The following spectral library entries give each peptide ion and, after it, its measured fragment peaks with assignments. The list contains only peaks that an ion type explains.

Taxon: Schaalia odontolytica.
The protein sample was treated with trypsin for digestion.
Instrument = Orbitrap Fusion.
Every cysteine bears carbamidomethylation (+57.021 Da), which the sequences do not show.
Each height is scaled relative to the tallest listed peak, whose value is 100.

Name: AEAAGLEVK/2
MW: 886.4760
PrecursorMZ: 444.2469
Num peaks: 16
129.102 11 y1-H2O+
147.113 14 y1+
173.092 56 a2+
201.087 30 b2+
246.181 21 y2+
272.123 12 b3+
300.154 10 GLE internal
343.161 14 b4+
357.213 10 y3-H2O+
371.190 8 AGLE internal
375.225 9 y3+
545.329 37 y5+
616.366 40 y6+
687.403 100 y7+
798.435 7 y8-H2O+
816.446 7 y8+
Conf.: very strong, 99%

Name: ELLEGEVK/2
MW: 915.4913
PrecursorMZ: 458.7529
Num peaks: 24
129.102 8 y1-H2O+
130.086 4 y1-NH3+
147.113 15 y1+
187.072 4 EG internal
215.139 53 a2+
225.123 8 b2-H2O+
243.134 23 b2+
246.181 32 y2+
286.140 3 GEV internal
298.103 5 EGE-H2O internal
300.155 3 LEG internal
316.114 12 EGE internal
337.690 4 y6++
338.207 6 b3-H2O+
357.213 3 y3-H2O+
375.224 2 y3+
415.182 3 EGEV internal
429.197 10 LEGE internal
432.245 70 y4+
543.277 36 y5-H2O+
561.287 93 y5+
656.366 3 y6-H2O+
674.371 100 y6+
787.457 5 y7+
Conf.: very strong, 99%

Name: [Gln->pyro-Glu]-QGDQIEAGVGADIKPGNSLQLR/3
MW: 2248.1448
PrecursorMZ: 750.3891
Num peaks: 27
173.128 4 SL-CO internal
175.119 4 y1+
201.123 8 SL internal
228.134 6 AGV internal
244.092 5 DQ internal
284.087 5 b3+
301.114 12 GDQ internal
329.181 4 SLQ internal
357.177 3 DQI internal
384.149 6 a4+
412.146 30 b4+
428.251 5 ADIK internal
497.233 11 a5+
525.228 11 b5+
654.275 4 b6+
884.494 99 y8+
974.532 36 y19-H2O++
1012.591 23 y9+
1125.669 18 y10+
1240.694 5 y11+
1368.751 34 y13+
1467.823 6 y14+
1524.848 52 y15+
1595.889 57 y16+
1706.917 21 y17-H2O+
1724.930 100 y17+
1838.005 19 y18+
Conf.: very strong, 99%

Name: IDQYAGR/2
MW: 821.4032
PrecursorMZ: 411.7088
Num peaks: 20
136.076 6 immonium Y
175.120 8 y1+
201.123 7 a2+
215.114 4 y2-NH3+
229.118 7 b2+
232.140 11 y2+
244.092 7 DQ internal
264.134 2 QY-CO internal
286.150 4 y3-NH3+
292.129 1 QY internal
303.177 17 y3+
357.176 1 b3+
407.154 3 DQY internal
449.213 3 y4-NH3+
466.240 35 y4+
577.273 28 y5-NH3+
594.299 59 y5+
691.314 3 y6-H2O+
692.304 8 y6-NH3+
709.326 100 y6+
Conf.: very strong, 99%